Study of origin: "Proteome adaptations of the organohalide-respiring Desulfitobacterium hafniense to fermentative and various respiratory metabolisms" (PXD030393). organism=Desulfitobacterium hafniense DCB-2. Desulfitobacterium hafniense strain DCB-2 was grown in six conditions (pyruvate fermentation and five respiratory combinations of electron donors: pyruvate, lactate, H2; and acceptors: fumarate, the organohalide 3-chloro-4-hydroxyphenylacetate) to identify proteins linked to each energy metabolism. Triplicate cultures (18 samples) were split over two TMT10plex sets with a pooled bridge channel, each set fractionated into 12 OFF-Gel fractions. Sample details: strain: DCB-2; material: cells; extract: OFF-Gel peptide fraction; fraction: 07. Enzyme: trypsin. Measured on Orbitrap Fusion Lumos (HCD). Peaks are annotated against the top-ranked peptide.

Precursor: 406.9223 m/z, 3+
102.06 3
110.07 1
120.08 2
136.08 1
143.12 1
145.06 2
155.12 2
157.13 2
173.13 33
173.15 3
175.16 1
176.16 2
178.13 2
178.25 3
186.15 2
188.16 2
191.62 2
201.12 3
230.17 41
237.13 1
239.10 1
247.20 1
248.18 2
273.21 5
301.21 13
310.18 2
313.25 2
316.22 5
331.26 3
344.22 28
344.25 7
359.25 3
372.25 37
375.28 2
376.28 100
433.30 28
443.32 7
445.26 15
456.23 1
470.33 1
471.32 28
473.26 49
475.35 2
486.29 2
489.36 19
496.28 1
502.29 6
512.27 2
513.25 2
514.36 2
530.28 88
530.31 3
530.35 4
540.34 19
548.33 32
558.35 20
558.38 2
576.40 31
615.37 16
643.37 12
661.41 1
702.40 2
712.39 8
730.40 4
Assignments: 376.28 is y1, 489.36 is y2, 576.40 is y3, 344.22 is b1, 473.26 is b2, 530.28 is b3, 643.37 is b4, 730.40 is b5, 359.25 is y1-NH3, 558.38 is y3-H2O, 456.23 is b2-NH3, 512.27 is b3-H2O, 513.25 is b3-NH3, 712.39 is b5-H2O, 316.22 is a1, 445.26 is a2, 502.29 is a3, 615.37 is a4, 702.40 is a5, 173.13 is internal IS-CO, 201.12 is internal IS, 102.06 is immonium E, 230.17 is whole tag
Sequence: (+229.16)-NEGISIK(+229.16)
Assignment confidence: 0.99
PTMs: a TMT 6/10/11-plex tag on the N-terminus and a TMT 6/10/11-plex tag on K7
Formula: C48[13C]8H97N11[15N]2O16
Calculated mass: 1217.7385 Da
Precursor error: +5.4 ppm
Backbone bonds with an ion: 6 of 6
Protein match: Lysine--tRNA ligase (lysS, B8FZE8)
Position in protein: 246-252
Species: Desulfitobacterium hafniense
Stretches of unproven order: none